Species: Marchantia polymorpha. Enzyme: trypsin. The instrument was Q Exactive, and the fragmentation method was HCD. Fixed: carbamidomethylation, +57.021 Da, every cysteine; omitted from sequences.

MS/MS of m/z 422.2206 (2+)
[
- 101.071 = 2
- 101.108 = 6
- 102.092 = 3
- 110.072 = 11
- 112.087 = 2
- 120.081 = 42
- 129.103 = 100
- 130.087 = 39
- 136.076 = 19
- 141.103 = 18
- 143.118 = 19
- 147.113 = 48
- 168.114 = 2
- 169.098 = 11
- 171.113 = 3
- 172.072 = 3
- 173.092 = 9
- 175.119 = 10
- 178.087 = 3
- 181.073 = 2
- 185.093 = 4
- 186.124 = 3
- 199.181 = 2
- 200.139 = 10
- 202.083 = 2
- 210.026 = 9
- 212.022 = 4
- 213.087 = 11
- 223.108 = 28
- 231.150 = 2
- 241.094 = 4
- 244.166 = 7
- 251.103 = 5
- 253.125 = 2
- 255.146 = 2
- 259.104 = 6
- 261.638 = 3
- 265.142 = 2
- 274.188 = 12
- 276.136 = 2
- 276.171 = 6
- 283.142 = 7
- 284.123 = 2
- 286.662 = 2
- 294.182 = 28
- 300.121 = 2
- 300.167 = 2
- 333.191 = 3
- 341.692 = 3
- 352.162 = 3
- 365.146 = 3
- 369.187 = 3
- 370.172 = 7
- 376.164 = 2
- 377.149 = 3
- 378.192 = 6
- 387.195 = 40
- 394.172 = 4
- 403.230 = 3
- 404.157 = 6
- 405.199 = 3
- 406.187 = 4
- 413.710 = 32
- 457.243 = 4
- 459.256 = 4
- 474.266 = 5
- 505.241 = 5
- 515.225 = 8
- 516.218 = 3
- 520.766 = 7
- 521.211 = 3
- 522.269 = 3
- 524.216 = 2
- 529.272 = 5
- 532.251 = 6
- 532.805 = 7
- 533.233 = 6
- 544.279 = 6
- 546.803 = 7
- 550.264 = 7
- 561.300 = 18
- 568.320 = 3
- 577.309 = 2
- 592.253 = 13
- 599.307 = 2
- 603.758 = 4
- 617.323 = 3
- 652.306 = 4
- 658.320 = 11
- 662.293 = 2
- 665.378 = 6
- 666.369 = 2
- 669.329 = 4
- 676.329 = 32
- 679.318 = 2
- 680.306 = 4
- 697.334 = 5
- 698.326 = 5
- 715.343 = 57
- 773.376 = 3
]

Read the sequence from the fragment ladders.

Given a precursor m/z of 422.2206 and a charge of 2+, the neutral mass equals 842.427 Da.

y ions read from the C-terminal end; the starting point is water plus a proton (19.018):
y1 147.113: +128.095 = K
y2 294.182: +147.069 = F
y3 457.243: +163.061 = Y
y4 544.279: +87.036 = S
y5 658.320: +114.041 = N
y6 715.343: +57.023 = G
Final y -> MH+: 128.09 = K

b series, read from the N-terminus, beginning at a proton (1.007):
b2 186.124: +185.117 = maybe G + K; order not shown
b3 300.167: +114.043 = N
b5 550.264: +250.097 = maybe S + Y; order not shown
b6 697.334: +147.070 = F
Subtract the last b ion from the whole peptide (MH+, less water): 128.09 = K

Matched peptide: KGNSYFK. Calculated mass: 842.429 Da.

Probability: 0.99
Fragment ions:
ion	m/z
y1	147.11
y2	294.18
y3	457.24
y4	544.28
y5	658.32
y6	715.34
b2	186.12
b3	300.17
b5	550.26
b6	697.33
y1-H2O	129.10
y1-NH3	130.09
y2-H2O	276.17
b2-H2O	168.11
b2-NH3	169.10
b3-NH3	283.14
b4-H2O	369.19
b4-NH3	370.17
b5-H2O	532.25
b5-NH3	533.23
b6-H2O	679.32
b6-NH3	680.31
a1	101.11
a5	522.27
parent-NH3 2+	413.71
internal-GN	172.07
internal-NS	202.08
internal-SY-CO	223.11
internal-GNS-H2O	241.09
internal-SY	251.10
internal-GNS	259.10
internal-NSY	365.15
imm(F)	120.08
imm(Y)	136.08